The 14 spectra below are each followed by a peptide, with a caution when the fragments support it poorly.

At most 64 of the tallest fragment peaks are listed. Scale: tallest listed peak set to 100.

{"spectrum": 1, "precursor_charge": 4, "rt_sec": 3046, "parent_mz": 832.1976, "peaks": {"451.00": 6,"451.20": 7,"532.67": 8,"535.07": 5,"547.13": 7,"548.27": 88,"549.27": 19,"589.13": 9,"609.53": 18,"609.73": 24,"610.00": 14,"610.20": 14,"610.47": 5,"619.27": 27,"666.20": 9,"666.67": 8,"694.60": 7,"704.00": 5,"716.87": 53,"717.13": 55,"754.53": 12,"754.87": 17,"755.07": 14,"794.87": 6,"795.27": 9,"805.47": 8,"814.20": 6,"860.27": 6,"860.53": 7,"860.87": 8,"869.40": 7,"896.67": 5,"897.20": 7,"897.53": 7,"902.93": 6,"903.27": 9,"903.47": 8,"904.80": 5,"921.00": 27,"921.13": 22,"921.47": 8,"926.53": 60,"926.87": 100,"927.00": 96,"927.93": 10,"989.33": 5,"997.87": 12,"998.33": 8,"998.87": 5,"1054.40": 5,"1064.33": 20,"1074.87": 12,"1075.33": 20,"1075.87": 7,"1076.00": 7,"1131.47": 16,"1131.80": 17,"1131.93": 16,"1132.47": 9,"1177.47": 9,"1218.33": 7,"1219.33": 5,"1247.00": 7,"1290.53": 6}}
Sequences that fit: {"(+304.21)-DDPSQSANVLGEAQK(+304.21)LN(+0.98)DSQAPK(+304.21)": "70%", "(+304.21)-DDPSQSANVLGEAQK(+304.21)LNDSQ(+0.98)APK(+304.21)": "25%"}
Organism: Staphylococcus aureus | Neutral mass: 3324.761 Da
Peak assignments for the leading candidate: {"y2": 548.27, "y3": 619.27, "y7": 1064.33, "b15^2": 1075.33, "y2 13C": 549.27, "b16^2": 1131.80, "y13^2": 997.87, "y8^2": 589.13, "y8": 1177.47, "b13^2": 795.27, "y7^2": 532.67, "y9^2": 805.47, "b9": 1218.33, "y1": 451.20, "y10^2": 869.40, "y14^2": 1054.40, "b9 13C": 1219.33, "b2": 535.07}

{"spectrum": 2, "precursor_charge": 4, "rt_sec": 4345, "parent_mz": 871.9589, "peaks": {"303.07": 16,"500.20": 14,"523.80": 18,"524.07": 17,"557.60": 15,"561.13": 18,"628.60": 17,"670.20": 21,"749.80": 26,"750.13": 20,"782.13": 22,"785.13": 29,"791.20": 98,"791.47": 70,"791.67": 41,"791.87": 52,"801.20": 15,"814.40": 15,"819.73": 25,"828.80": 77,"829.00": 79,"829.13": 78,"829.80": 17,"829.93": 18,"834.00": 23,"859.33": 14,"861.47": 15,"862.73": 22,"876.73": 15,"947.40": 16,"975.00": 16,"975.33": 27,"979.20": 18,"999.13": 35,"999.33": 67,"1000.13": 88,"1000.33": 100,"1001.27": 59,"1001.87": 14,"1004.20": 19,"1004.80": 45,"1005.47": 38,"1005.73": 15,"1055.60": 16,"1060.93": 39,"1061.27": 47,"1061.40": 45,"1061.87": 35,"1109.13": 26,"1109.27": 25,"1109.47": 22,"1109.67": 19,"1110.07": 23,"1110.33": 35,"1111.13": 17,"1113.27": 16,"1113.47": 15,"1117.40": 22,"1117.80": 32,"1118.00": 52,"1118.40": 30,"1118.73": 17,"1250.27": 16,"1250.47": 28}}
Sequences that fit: {"(+304.21)-FNK(+304.21)EQQNAFYEILHLPNLN(+0.98)EEQR via the M+1 peak": "25%", "(+304.21)-FN(+0.98)K(+304.21)EQQNAFYEILHLPNLNEEQR via the M+1 peak": "20%", "(+304.21)-FN(+0.98)K(+304.21)EQQNAFYEILHLPNLN(+0.98)EEQR": "10%", "(+304.21)-FNK(+304.21)EQQN(+0.98)AFYEILHLPNLN(+0.98)EEQR": "5%", "another sequence or form": "40%"}
Neutral mass: 3483.806 Da (M+1 peak)
Peak assignments for the leading candidate: {"y8": 1000.33, "b14^3": 791.20, "b15^3": 829.00, "y8 13C": 1001.27, "b13^2": 1118.00, "b11^2": 1004.80, "b12^2": 1060.93, "b8^2 or b14-H2O^3": 785.13, "y10": 1250.47, "b19^3": 975.33, "y4": 561.13, "b5^2": 628.60, "y2": 303.07, "y9": 1113.27}

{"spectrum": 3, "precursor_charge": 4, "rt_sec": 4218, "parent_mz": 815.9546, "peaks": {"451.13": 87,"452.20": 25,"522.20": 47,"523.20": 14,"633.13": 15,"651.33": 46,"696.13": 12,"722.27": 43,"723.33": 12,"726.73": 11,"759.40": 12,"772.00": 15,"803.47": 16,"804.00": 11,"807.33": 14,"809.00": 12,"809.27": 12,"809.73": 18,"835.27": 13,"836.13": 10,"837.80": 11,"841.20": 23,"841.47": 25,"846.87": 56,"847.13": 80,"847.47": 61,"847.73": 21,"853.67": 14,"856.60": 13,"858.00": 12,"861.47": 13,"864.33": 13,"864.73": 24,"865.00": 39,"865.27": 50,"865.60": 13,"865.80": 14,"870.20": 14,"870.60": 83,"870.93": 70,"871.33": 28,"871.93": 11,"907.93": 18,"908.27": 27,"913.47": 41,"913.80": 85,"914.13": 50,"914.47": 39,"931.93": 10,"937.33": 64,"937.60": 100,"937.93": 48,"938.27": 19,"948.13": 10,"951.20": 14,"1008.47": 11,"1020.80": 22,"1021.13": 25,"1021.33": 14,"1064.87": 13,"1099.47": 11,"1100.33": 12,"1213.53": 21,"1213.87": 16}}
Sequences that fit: {"(+304.21)-N(+0.98)GFIQSLK(+304.21)DDPSQSANLLAEAK(+304.21) via the M+1 peak": "55%", "(+304.21)-N(+0.98)GFIQ(+0.98)SLK(+304.21)DDPSQSANLLAEAK(+304.21)": "20%", "another sequence or form": "25%"}
Neutral mass: 3259.789 Da (M+1 peak)
Peak assignments for the leading candidate: {"y1": 451.13, "b5": 865.27, "y2": 522.20, "y3": 651.33, "y4": 722.27, "b11^2": 913.47, "y1 13C": 452.20, "b17^2": 1213.53, "y2 13C": 523.20, "b10^2": 864.33, "y5": 835.27, "y4 13C": 723.33, "b15^2": 1099.47}

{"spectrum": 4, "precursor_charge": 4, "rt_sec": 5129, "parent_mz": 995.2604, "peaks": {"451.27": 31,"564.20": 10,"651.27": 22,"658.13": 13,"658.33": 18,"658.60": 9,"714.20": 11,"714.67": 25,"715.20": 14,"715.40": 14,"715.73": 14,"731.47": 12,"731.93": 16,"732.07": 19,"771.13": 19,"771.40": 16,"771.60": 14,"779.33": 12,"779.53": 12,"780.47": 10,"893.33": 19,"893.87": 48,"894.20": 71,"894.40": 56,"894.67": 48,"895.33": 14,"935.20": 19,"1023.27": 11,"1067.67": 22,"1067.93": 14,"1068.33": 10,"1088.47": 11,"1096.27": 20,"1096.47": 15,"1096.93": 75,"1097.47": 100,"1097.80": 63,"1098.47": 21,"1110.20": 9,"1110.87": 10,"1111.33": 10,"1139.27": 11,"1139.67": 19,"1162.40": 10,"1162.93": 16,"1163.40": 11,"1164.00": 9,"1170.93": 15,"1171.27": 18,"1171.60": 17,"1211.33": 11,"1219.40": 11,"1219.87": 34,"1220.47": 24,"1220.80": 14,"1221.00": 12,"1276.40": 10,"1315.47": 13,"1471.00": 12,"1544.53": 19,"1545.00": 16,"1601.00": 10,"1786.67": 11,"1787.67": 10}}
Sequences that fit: {"(+304.21)-EQQN(+0.98)AFYEILNMPNLNEEQRNGFIQ(+0.98)SLK(+304.21)": "25%", "(+304.21)-EQQN(+0.98)AFYEILNMPNLNEEQRN(+0.98)GFIQSLK(+304.21)": "10%", "(+304.21)-EQ(+0.98)QNAFYEILNMPNLNEEQRNGFIQ(+0.98)SLK(+304.21)": "10%", "(+304.21)-EQQ(+0.98)NAFYEILNMPNLNEEQRNGFIQ(+0.98)SLK(+304.21)": "10%", "another sequence or form": "45%"}
Neutral mass: 3977.012 Da
Peak assignments for the leading candidate: {"y7": 1097.47, "y1": 451.27, "y3": 651.27, "y26^3": 1139.67, "y5": 893.33, "y16^2": 1096.47, "b8": 1315.47, "y16^3": 731.47, "y18^2": 1219.40, "b6": 1023.27, "b12": 1786.67, "y17^2": 1162.40, "y2": 564.20, "b12 13C": 1787.67}

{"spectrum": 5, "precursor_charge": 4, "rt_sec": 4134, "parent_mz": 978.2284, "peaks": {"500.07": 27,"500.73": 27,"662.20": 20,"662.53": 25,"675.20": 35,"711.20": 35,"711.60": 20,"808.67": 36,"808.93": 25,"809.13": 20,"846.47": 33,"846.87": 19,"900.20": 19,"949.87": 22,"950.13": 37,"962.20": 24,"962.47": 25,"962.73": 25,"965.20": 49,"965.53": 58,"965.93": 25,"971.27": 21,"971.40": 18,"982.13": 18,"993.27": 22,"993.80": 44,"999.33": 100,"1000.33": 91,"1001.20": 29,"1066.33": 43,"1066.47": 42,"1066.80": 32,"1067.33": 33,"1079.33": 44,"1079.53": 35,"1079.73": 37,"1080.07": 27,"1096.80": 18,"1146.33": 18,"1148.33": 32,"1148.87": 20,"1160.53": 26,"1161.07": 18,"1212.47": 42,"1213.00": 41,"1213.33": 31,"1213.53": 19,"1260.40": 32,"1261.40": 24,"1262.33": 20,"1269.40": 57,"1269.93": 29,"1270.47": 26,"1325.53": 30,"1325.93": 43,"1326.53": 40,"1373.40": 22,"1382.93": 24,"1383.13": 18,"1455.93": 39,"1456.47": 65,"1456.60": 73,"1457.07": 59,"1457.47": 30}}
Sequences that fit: {"(+304.21)-ADN(+0.98)NFN(+0.98)K(+304.21)EQQNAFYEILNM(+15.99)PNLNEEQR": "10%", "(+304.21)-ADNN(+0.98)FN(+0.98)K(+304.21)EQQNAFYEILNM(+15.99)PNLNEEQR": "10%", "(+304.21)-ADNNFN(+0.98)K(+304.21)EQQN(+0.98)AFYEILNM(+15.99)PNLNEEQR": "10%", "(+304.21)-ADN(+0.98)NFNK(+304.21)EQQN(+0.98)AFYEILNM(+15.99)PNLNEEQR": "5%", "another sequence or form": "65%"}
Neutral mass: 3908.884 Da
Peak assignments for the leading candidate: {"y8 or y16^2": 999.33, "b19^2": 1456.60, "b16^2": 1269.40, "b17^2": 1325.93, "b13^2": 1066.33, "b15^2": 1212.47, "y13^2": 808.67, "y5": 675.20, "y10": 1260.40, "b14^2": 1148.33, "y10 13C": 1261.40, "b18^2": 1382.93, "b12^2": 993.27, "y9": 1146.33}

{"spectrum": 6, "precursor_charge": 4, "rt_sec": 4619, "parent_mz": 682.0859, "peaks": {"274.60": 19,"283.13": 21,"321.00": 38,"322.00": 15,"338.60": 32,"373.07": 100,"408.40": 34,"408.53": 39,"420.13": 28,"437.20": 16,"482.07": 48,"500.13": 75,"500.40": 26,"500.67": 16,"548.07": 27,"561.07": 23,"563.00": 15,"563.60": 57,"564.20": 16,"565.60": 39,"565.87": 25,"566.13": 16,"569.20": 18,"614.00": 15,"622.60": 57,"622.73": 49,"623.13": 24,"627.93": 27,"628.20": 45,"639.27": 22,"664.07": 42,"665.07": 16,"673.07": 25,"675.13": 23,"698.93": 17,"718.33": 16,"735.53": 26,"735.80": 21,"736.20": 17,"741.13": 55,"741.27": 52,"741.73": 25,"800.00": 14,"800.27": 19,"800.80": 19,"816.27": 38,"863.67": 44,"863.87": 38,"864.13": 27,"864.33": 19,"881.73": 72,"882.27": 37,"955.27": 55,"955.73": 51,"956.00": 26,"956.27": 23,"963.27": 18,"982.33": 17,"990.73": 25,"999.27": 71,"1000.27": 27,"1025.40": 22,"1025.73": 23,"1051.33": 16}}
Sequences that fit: {"(+304.21)-DQQS(-18.01)AFYEILNMPNLNEEQR": "80%", "(+304.21)-D(-18.01)QQSAFYEILNMPNLNEEQR": "5%", "another sequence or form": "15%"}
Organism: Staphylococcus aureus | Neutral mass: 2724.314 Da
Peak assignments for the leading candidate: {"y8^2": 500.13, "y14^2": 881.73, "y8": 999.27, "y10^2": 622.60, "y15^2": 955.27, "b10^2": 741.13, "b12^2": 863.67, "b5": 816.27, "b1": 420.13, "y8 13C": 1000.27, "b2": 548.07, "y9^2": 565.87, "y16^2": 990.73, "y4": 561.07, "y5": 675.13, "y17^2": 1025.40, "y12^2": 735.80, "y13^2": 800.80, "b6": 963.27}

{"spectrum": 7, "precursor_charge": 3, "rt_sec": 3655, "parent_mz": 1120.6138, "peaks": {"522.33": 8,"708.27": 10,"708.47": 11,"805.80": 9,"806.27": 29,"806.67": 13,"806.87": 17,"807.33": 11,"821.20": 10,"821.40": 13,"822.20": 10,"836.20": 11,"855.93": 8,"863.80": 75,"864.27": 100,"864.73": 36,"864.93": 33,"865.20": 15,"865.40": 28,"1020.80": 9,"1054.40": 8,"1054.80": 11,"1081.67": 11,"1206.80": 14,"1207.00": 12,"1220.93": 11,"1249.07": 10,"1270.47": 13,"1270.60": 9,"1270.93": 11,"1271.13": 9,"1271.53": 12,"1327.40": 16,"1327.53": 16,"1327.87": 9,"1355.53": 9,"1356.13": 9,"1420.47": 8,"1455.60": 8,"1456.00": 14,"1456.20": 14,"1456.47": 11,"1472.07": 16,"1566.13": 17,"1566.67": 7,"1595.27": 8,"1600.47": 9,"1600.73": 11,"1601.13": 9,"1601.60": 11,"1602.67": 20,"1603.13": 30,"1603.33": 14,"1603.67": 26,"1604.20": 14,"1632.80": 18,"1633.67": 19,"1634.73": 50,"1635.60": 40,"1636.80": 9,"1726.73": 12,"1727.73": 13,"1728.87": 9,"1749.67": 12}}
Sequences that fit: none found
Neutral mass: 3358.820 Da

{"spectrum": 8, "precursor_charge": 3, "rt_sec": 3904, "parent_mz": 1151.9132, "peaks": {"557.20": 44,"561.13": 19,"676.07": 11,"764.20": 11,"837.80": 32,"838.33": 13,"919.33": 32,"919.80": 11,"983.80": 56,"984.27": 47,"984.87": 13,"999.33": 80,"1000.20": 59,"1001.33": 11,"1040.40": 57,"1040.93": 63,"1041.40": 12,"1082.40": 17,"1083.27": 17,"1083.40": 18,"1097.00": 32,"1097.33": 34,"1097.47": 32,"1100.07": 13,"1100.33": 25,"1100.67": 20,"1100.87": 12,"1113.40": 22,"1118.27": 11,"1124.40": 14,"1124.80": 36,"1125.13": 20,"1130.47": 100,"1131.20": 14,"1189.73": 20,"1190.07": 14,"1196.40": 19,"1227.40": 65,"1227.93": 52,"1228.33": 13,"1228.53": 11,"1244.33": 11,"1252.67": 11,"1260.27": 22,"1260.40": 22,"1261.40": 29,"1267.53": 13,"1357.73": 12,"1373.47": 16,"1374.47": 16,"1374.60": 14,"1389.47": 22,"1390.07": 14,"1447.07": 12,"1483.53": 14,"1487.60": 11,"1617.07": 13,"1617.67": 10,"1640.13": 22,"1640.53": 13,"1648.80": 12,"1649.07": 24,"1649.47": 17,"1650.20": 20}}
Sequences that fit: {"(+304.21)-FNK(+304.21)DQQSAFYEILNM(+15.99)PNLN(+0.98)EEQR": "75%", "(+304.21)-FNK(+304.21)DQQSAFYEILNM(+15.99)PN(+0.98)LNEEQR": "10%", "(+304.21)-FNK(+304.21)DQQSAFYEILNM(+15.99)PNLNEEQ(+0.98)R": "5%", "(+304.21)-FNK(+304.21)DQQSAFYEILN(+0.98)M(+15.99)PNLNEEQR": "5%"}
Organism: Staphylococcus aureus | Neutral mass: 3452.718 Da
Peak assignments for the leading candidate: {"y16^2": 999.33, "b15^2": 1227.40, "b12^2": 1040.93, "b11^2": 983.80, "b4^2": 557.20, "b13^2": 1097.33, "b9^2": 837.80, "b10^2": 919.33, "y10": 1261.40, "b22^2": 1640.13, "b18^2": 1389.47, "b4": 1113.40, "y4": 561.13, "y11": 1374.47, "b19^2": 1447.07, "b8^2": 764.20, "y12": 1487.60, "y5": 676.07, "y10-NH3": 1244.33}

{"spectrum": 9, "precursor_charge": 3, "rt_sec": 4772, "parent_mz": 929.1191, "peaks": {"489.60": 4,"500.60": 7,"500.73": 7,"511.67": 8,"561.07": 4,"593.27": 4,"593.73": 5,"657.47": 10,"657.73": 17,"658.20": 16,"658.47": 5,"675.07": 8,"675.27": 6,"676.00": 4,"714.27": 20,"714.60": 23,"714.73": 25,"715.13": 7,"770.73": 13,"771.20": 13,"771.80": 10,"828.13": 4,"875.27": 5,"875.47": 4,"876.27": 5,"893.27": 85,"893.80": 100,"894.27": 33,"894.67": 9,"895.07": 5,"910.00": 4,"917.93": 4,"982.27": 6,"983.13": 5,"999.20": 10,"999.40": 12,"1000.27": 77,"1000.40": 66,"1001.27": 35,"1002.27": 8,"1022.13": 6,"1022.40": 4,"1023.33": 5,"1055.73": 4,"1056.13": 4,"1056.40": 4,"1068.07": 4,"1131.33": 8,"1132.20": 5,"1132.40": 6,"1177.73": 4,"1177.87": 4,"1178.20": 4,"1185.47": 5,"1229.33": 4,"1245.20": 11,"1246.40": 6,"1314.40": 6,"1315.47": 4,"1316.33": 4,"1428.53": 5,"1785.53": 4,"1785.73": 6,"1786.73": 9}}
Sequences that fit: {"(+304.21)-EQQNAFYEILNMPN(+0.98)LNEEQR": "85%", "another sequence or form": "15%"}
Calculated monoisotopic mass: 2784.3349 Da | Mass error: +0.2 ppm | Intensity explained: 42% | Organism: Staphylococcus aureus | Neutral mass: 2784.335 Da
Peak assignments: {"b12^2": 893.80, "y8": 1000.27, "b9^2": 714.27, "b8^2": 657.73, "y5-NH3": 658.20, "b10^2": 770.73, "b14^2": 999.40, "y10": 1245.20, "y9": 1131.33, "y5": 675.07, "y8^2": 500.60, "y10 13C": 1246.40, "b12": 1785.73, "b8": 1314.40, "b7": 1185.47, "b5": 875.27, "y9 13C": 1132.20, "b8 13C": 1315.47, "y4": 561.07, "b6": 1022.40, "b15^2": 1056.13}

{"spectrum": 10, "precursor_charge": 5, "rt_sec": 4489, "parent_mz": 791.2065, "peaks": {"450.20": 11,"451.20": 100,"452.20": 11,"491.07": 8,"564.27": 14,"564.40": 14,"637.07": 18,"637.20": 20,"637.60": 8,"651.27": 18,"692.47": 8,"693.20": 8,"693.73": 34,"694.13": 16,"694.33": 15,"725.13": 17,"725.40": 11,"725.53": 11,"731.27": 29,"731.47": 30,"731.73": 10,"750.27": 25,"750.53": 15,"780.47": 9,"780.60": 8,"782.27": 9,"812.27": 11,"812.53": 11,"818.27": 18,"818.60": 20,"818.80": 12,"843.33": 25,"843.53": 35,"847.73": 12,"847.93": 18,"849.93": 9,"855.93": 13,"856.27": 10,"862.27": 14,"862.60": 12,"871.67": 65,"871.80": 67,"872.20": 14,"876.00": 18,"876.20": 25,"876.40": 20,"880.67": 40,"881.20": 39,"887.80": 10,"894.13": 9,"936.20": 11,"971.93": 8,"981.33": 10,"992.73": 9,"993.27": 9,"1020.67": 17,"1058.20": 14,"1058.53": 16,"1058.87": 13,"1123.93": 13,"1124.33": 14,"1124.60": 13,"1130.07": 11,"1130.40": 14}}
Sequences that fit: {"(+304.21)-DQQSAFYEILNM(+15.99)PNLNEEQRNGFIQ(+0.98)SLK(+304.21)": "25%", "(+304.21)-DQQSAFYEILNM(+15.99)PNLNEEQRN(+0.98)GFIQSLK(+304.21)": "20%", "(+304.21)-DQQSAFYEILN(+0.98)M(+15.99)PNLNEEQRNGFIQSLK(+304.21)": "10%", "(+304.21)-DQQSAFYEILNM(+15.99)PN(+0.98)LNEEQRNGFIQSLK(+304.21)": "10%", "another sequence or form": "35%"}
Neutral mass: 3950.996 Da
Peak assignments for the leading candidate: {"y1": 451.20, "b12^2": 881.20, "y16^3": 731.47, "y3": 651.27, "y2": 564.40, "y1 13C": 452.20, "y4": 780.47, "y15-H2O^3": 693.20}

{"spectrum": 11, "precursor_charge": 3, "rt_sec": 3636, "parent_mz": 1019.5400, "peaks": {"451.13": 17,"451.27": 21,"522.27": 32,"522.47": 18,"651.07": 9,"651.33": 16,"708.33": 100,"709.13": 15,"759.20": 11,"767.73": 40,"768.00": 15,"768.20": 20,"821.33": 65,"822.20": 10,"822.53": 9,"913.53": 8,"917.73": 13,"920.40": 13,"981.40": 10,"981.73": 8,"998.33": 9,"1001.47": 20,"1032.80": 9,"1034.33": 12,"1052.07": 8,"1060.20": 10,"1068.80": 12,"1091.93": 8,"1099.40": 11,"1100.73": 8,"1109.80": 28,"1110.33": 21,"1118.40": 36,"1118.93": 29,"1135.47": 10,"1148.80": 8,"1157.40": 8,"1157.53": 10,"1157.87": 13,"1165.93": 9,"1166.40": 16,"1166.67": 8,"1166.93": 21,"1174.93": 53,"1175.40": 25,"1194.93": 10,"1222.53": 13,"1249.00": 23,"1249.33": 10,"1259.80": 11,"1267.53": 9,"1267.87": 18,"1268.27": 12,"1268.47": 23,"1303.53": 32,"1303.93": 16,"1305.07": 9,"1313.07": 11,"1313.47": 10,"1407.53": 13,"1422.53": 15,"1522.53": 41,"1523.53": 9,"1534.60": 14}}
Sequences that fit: {"(+304.21)-NGFIQSLK(+100.02)DDPSQSTNVLGEAK(+304.21)": "90%"}
Calculated monoisotopic mass: 3055.5959 Da | Mass error: +0.7 ppm | Intensity explained: 49% | Organism: Staphylococcus aureus | Neutral mass: 3055.598 Da
Peak assignments: {"y4": 708.33, "y5": 821.33, "b18^2": 1174.93, "b10": 1522.53, "y12^2": 767.73, "b17^2": 1118.40, "b21^2": 1303.53, "y2": 522.27, "b20^2": 1268.47, "y1": 451.27, "y3": 651.33, "y12": 1534.60, "b13^2": 917.73, "b9": 1407.53, "y9": 1222.53, "y6": 920.40, "b16^2": 1068.80, "y8": 1135.47, "y5 13C": 822.20, "b10 13C": 1523.53}

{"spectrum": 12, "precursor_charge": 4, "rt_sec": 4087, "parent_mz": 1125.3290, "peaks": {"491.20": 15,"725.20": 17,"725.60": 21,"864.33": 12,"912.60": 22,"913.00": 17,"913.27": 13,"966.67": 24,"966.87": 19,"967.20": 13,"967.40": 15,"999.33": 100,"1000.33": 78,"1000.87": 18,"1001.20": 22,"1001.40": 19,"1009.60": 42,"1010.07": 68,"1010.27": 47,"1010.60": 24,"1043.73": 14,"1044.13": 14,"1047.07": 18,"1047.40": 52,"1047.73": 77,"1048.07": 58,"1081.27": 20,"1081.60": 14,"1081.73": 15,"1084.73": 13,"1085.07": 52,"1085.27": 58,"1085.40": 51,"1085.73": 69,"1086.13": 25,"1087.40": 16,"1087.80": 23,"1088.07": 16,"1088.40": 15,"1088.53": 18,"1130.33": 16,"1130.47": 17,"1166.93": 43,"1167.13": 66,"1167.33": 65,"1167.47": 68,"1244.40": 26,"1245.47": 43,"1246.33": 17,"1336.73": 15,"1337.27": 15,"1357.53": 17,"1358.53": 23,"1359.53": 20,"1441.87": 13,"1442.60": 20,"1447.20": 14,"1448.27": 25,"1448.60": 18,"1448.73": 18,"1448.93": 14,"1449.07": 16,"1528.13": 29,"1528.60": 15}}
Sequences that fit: {"(+304.21)-ADAQQNK(+304.21)FN(+0.98)K(+304.21)DQQSAFYEILNMPNLNEEQR via the M+1 peak": "25%", "(+304.21)-ADAQ(+0.98)QNK(+304.21)FNK(+304.21)DQQSAFYEILNMPNLNEEQR via the M+1 peak": "5%", "another sequence or form": "70%"}
Neutral mass: 4497.287 Da (M+1 peak)
Peak assignments for the leading candidate: {"y8": 999.33, "y8 13C": 1000.33, "b19^3": 1047.73, "b18^3": 1010.07, "b22^3": 1167.13, "b20^3": 1085.27, "y10": 1244.40, "b11^2": 1087.80, "b16^3": 912.60, "y11": 1357.53, "y9": 1130.47, "a7 or y28^3": 1336.73, "b2": 491.20}

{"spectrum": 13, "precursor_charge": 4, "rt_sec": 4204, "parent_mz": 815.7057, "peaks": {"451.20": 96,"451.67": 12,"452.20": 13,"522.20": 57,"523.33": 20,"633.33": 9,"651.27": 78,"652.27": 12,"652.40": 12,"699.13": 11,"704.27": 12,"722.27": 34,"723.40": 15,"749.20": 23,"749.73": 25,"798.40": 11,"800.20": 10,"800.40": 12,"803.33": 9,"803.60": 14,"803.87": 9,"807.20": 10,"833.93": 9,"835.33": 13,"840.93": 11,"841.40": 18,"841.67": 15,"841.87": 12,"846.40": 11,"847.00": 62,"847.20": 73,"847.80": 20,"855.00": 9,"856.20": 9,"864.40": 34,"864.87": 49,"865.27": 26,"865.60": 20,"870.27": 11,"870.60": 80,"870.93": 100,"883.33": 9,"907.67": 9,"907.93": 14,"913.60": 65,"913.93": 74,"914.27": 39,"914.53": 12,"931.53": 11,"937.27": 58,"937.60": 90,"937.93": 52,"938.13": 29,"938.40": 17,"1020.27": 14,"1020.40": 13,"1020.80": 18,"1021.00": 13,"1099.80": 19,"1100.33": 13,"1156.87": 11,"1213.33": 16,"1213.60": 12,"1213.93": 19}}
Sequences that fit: {"(+304.21)-N(+0.98)GFIQSLK(+304.21)DDPSQSANLLAEAK(+304.21)": "90%", "(+304.21)-NGFIQ(+0.98)SLK(+304.21)DDPSQSANLLAEAK(+304.21)": "10%"}
Calculated monoisotopic mass: 3258.7918 Da | Mass error: +0.6 ppm | Intensity explained: 25% | Organism: Staphylococcus aureus | Neutral mass: 3258.794 Da
Peak assignments for the leading candidate: {"y1": 451.20, "y3": 651.27, "y2": 522.20, "b10^2": 864.87, "y4": 722.27, "y2 13C": 523.33, "b15^2": 1099.80, "b17^2": 1213.33, "y4 13C": 723.40, "b13^2": 1020.40, "y5": 835.33, "y4-H2O": 704.27, "y3 13C": 652.27}

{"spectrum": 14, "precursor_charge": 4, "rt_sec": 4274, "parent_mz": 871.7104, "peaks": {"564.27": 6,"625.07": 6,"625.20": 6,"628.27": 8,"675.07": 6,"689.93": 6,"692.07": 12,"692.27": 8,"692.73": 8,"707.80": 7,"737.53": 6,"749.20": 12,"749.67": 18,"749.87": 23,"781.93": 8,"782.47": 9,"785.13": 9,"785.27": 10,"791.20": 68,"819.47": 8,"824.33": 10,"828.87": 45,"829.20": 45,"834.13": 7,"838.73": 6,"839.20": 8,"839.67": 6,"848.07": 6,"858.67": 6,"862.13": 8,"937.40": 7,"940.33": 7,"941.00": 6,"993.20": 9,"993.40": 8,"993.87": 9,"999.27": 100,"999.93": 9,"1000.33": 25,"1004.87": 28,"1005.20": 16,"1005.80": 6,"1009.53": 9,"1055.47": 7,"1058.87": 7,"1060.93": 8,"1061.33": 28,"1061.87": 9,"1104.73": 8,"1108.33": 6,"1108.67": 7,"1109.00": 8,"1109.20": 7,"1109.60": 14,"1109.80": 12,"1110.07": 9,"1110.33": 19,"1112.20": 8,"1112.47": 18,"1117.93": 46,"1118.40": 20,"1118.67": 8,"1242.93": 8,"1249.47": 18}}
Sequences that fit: {"(+304.21)-FNK(+304.21)EQQN(+0.98)AFYEILHLPNLNEEQR": "65%", "(+304.21)-FNK(+304.21)EQQ(+0.98)NAFYEILHLPNLNEEQR": "20%", "(+304.21)-FNK(+304.21)EQ(+0.98)QNAFYEILHLPNLNEEQR": "5%"}
Organism: Staphylococcus aureus | Neutral mass: 3482.812 Da
Peak assignments for the leading candidate: {"y8": 999.27, "b13^2": 1117.93, "b15^3 or y20^3": 829.20, "b11^2": 1004.87, "b12^2 or b21^3": 1061.33, "b7^2": 749.87, "y9": 1112.47, "y10": 1249.47, "y16^2": 993.87, "b5^2": 628.27, "b6^2": 692.27, "y5": 675.07, "b4^2": 564.27}

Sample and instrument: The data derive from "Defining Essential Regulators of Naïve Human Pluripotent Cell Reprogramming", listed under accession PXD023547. Sample from Homo sapiens. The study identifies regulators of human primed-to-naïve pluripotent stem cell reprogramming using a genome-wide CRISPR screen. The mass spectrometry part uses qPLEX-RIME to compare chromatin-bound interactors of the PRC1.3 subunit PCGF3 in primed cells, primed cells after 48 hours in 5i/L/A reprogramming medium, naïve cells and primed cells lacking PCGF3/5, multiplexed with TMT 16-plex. Dual cross-linking (DSG, formaldehyde), feeder depletion, nuclear chromatin sonication, anti-PCGF3+5 immunoprecipitation, on-bead trypsin digestion, TMT 16-plex labelling (qPLEX-RIME), Orbitrap Fusion Lumos LC-MS/MS; processed in Proteome Discoverer. Recorded for this sample: material: pluripotent stem cell chromatin; extract: anti-PCGF3+5 chromatin immunoprecipitation (RIME). Proteolysis was carried out with trypsin. Instrument and fragmentation method: Orbitrap Fusion Lumos, CID. The fragment scans are low resolution (about ±0.5 m/z).